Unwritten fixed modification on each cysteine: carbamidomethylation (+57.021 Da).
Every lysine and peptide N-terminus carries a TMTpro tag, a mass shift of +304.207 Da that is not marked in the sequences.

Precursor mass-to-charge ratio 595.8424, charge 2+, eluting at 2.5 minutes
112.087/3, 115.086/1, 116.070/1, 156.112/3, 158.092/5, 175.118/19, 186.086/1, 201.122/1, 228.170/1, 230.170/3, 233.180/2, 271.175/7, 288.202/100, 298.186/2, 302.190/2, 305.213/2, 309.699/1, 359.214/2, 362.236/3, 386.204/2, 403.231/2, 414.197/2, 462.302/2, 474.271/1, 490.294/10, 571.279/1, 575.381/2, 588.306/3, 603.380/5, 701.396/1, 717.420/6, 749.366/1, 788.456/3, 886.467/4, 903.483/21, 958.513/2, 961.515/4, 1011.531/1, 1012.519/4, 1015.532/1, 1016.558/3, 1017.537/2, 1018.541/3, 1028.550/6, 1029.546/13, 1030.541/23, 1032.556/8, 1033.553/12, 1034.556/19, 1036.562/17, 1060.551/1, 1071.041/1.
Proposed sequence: ANLNADLR
How sure: 0.70
Not ruled out: ANLNALDR (prob. 0.05)
Precursor neutral mass: 1189.670 Da
Explained peaks (first sequence):
m/z 112.09: R-NH3 immonium
m/z 158.09: y1-NH3
m/z 175.12: y1
m/z 186.09: internal-NA
m/z 271.18: y2-NH3
m/z 288.20: y2
m/z 305.21: tag ion
m/z 386.20: y3-NH3
m/z 403.23: y3
m/z 414.20: internal-LNAD
m/z 462.30: a2
m/z 474.27: y4
m/z 490.29: b2
m/z 571.28: y5-NH3
m/z 575.38: a3
m/z 588.31: y5
m/z 603.38: b3
m/z 701.40: y6
m/z 717.42: b4
m/z 788.46: b5
m/z 886.47: b6-NH3
m/z 903.48: b6
m/z 1016.56: b7

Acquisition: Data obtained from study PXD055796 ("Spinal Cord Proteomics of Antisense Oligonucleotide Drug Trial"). The sample material stems from Homo sapiens. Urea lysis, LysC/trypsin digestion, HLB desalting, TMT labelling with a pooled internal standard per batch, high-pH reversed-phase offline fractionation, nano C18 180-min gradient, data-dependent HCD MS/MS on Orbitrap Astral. The sample: run type: fraction series; material: spinal cord tissue; extract: high-pH reversed-phase peptide fraction; fraction: 62. The digesting enzyme was trypsin. Spectra were acquired by HCD fragmentation; the instrument was Orbitrap Astral.